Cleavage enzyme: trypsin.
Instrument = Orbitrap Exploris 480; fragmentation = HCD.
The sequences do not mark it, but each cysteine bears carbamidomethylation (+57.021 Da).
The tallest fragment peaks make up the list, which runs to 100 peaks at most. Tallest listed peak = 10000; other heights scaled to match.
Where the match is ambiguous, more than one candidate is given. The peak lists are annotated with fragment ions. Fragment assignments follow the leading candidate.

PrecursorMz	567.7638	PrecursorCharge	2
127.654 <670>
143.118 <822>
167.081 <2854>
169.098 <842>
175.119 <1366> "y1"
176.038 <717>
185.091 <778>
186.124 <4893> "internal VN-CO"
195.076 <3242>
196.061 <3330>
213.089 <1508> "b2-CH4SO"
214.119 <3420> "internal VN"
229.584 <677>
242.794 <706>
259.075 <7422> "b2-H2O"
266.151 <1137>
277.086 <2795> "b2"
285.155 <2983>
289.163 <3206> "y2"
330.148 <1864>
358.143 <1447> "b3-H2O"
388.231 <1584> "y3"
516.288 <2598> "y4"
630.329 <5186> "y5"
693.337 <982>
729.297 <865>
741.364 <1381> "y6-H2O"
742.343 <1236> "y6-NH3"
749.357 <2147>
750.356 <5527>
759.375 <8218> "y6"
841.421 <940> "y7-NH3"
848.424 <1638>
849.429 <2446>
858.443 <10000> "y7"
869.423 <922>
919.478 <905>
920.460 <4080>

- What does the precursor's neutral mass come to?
  From (m/z − 1.00728) × 2 we get 1133.513 Da.

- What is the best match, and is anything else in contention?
  1) EM[Oxidation]VENQVNR, 99%